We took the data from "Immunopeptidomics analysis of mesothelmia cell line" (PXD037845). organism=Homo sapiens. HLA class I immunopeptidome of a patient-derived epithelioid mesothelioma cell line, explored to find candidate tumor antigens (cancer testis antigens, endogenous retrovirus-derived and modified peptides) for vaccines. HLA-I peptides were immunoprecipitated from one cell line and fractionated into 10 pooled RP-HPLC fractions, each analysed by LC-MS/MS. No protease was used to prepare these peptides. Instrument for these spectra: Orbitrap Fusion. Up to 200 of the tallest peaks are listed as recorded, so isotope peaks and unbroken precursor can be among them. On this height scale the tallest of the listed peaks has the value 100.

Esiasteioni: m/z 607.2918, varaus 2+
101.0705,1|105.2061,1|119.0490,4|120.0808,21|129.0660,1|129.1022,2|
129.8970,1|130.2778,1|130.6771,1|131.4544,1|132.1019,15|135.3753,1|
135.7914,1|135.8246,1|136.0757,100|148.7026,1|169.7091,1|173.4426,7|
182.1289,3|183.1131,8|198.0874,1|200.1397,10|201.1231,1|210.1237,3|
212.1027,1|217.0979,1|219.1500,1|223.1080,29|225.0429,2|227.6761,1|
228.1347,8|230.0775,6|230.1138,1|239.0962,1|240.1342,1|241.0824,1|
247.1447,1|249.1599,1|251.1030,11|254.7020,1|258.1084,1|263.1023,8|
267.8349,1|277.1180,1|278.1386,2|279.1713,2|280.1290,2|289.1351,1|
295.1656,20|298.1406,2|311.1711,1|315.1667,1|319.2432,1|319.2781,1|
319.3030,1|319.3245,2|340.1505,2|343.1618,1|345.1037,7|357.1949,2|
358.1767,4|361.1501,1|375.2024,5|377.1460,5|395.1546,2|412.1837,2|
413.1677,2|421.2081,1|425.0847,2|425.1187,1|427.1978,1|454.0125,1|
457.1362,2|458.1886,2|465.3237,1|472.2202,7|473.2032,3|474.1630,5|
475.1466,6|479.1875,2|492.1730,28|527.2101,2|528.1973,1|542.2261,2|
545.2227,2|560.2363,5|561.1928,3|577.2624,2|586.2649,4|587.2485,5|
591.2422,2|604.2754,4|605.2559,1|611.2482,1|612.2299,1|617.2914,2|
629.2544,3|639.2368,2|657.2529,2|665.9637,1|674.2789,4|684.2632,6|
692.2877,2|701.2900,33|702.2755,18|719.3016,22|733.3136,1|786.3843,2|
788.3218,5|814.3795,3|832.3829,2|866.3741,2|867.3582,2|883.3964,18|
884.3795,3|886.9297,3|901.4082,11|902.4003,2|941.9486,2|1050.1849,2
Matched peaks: y(1) at 132.1019 | y(2) at 295.1656 | b(2) at 228.1347 | b(3) at 375.2024 | b(5) at 604.2754 | b(6) at 719.3016 | b(7) at 832.3829 | b(2)-H2O at 210.1237 | b(3)-H2O at 357.1949 | b(3)-NH3 at 358.1767 | b(4)-H2O at 472.2202 | b(4)-NH3 at 473.2032 | b(5)-H2O at 586.2649 | b(5)-NH3 at 587.2485 | b(6)-H2O at 701.2900 | b(6)-NH3 at 702.2755 | b(7)-H2O at 814.3795 | b(8)-H2O at 901.4082 | b(8)-NH3 at 902.4003 | a(1) at 101.0705 | a(2) at 200.1397 | internal IS-H2O at 183.1131 | internal IS at 201.1231 | internal VF-CO at 219.1500 | internal SY-CO at 223.1080 | internal DN at 230.0775 | internal VF at 247.1447 | internal SY at 251.1030 | internal FD at 263.1023 | internal NDI at 343.1618 | internal DND at 345.1037 | internal FDN at 377.1460 | internal DNDI at 458.1886 | internal FDND at 492.1730 | F immonium at 120.0808 | Y immonium at 136.0757
Ranking:
- QVFDNDISYI (prob. 99%)
Formula: C55H80N12O19 | Calculated monoisotopic mass: 1212.5663 Da | Explained intensity: 71% | From protein: Protein flightless-1 homolog (FLII, Q13045) | Protein positions: 592-601 | Measured neutral mass: 1212.569 Da | Residues whose order the peaks leave open: Q1-V2, D4-N5